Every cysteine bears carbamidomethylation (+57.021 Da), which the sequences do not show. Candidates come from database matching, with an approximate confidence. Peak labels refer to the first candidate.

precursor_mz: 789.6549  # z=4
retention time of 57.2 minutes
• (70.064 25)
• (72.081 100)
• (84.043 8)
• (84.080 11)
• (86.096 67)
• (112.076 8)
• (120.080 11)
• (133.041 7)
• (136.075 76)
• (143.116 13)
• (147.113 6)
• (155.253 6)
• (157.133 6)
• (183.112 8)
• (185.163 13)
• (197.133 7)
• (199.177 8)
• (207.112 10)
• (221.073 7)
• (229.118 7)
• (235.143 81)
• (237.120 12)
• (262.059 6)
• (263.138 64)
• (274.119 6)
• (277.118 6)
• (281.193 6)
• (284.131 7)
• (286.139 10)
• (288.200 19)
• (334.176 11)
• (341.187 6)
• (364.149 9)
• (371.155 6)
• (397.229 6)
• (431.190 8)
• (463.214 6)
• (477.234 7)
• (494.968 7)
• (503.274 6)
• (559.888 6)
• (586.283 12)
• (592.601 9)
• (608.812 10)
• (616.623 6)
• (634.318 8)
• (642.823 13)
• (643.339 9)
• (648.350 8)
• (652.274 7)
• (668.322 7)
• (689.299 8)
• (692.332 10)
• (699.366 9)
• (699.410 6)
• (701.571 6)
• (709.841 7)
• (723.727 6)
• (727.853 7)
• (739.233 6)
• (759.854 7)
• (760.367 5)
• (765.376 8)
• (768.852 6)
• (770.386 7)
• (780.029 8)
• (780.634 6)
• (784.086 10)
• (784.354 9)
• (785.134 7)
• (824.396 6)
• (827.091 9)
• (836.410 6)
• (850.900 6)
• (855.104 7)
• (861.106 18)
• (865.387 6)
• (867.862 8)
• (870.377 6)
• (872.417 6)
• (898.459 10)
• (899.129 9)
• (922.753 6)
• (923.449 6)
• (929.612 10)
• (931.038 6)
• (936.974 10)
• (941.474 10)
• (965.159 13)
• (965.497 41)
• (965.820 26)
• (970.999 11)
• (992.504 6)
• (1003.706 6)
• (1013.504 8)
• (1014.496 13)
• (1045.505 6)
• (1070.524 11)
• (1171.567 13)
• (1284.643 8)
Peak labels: {"70.064": "P immonium", "72.081": "V immonium", "84.043": "E-H2O immonium", "86.096": "L/I immonium", "120.080": "F immonium", "136.075": "Y immonium", "229.118": "internal-DL", "235.143": "a2", "263.138": "b2", "277.118": "internal-EF", "288.200": "y2", "334.176": "b3", "364.149": "internal-YAE", "371.155": "internal-SPGE", "431.190": "internal-PGEF", "463.214": "b4", "586.283": "y11(2+)", "634.318": "y12-NH3(2+)", "642.823": "y12(2+)", "699.366": "y13(2+)", "765.376": "y6-NH3", "785.134": "prec-H2O(4+)", "827.091": "y23(3+)", "898.459": "y25(3+)", "941.474": "y26(3+)", "965.159": "y27(3+)", "965.497": "y27(3+) iso1", "970.999": "y18(2+)", "1013.504": "y9", "1070.524": "y10", "1171.567": "y11", "1284.643": "y12"}
Call: VYAELTVSHQSPGEFLLITGSGSELHDLR
Match probability: 0.90
Monoisotopic mass: 3154.5935 Da; Error: -0.9 ppm; Intensity explained: 56%; Bonds covered: 11 of 28; Source protein: Dimethylglycine dehydrogenase, mitochondrial (DMGDH, Q9UI17); Location: 577-605; Residues whose order the peaks leave open: V1-Y2, L5-T6, V7-S11, P12-L16, S21-D27, L28-R29

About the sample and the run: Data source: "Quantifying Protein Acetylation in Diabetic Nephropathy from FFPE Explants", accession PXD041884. Origin (species): Homo sapiens. Recorded for this sample: material: kidney explant tissue (formalin-fixed paraffin-embedded); clinical group: non-diabetic control. Protease for the digest: trypsin. How were the spectra acquired? On 6550 iFunnel Q-TOF LC/MS, using CID.